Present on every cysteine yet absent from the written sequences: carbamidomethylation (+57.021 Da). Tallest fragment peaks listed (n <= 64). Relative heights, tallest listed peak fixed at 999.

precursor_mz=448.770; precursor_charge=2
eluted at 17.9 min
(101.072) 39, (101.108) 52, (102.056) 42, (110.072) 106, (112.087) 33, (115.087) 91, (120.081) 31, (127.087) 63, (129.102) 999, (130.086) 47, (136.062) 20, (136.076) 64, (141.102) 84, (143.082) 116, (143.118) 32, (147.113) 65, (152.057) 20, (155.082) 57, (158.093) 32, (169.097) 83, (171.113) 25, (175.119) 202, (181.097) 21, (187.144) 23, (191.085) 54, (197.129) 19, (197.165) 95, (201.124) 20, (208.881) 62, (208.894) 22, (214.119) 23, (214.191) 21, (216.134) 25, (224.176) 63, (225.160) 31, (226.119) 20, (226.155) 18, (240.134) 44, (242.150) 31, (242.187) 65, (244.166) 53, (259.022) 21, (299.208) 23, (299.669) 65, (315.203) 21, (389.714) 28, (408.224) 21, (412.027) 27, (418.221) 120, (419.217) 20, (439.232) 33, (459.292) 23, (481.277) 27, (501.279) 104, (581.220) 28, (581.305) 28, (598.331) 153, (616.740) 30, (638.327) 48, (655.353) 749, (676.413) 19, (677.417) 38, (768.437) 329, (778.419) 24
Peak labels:
655.353	y6
768.437	y7
175.119	y1
598.331	y5
501.279	y4
242.187	b2
299.669	y5^2+
224.176	b2-18
101.108	a1
638.327	y6-17
101.072	immonium Q
112.087	immonium R-17
158.093	y1-17
225.160	b2-17
581.305	y5-17
299.208	b3
214.191	a2
ID: KLGPPTQR (0.99)
Formula: C39H69N13O11

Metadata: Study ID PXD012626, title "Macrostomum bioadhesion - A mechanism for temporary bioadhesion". Source organism: Macrostomum lignano. The digestion used trypsin. These are HCD spectra acquired on Q Exactive.